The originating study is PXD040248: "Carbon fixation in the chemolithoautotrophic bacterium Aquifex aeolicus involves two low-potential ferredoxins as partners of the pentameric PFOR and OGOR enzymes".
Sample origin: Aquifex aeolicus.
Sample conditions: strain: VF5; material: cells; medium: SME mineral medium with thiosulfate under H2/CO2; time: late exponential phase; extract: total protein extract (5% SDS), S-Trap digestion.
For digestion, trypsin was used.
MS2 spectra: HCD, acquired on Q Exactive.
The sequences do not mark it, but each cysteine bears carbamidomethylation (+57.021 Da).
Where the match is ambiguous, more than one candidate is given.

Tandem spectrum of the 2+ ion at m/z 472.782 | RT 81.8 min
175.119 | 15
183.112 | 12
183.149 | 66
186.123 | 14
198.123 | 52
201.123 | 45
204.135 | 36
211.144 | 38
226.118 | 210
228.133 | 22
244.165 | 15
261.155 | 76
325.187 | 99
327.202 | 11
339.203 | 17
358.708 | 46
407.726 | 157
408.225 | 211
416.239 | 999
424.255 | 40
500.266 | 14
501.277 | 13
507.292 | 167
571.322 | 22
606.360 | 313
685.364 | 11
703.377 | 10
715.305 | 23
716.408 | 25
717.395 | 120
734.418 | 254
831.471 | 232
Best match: IPQVVFGGK
How sure: 99%
Formula: C45H73N11O11 | Share of listed intensity explained: 93% | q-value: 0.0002 | Taxon: Aquifex aeolicus
Fragment assignments:
m/z 416.239: y8 2+
m/z 606.360: y6
m/z 734.418: y7
m/z 831.471: y8
m/z 408.225: y4
m/z 226.118: PQ internal
m/z 507.292: y5
m/z 407.726: y8-NH3 2+
m/z 717.395: y7-NH3
m/z 325.187: PQV internal
m/z 261.155: y3
m/z 183.149: a2
m/z 198.123: PQ-CO internal
m/z 424.255: PQVV internal
m/z 211.144: b2
m/z 204.135: y2
m/z 571.322: PQVVF internal
m/z 228.133: QV internal
m/z 339.203: b3
m/z 186.123: y2-H2O
m/z 327.202: QVV internal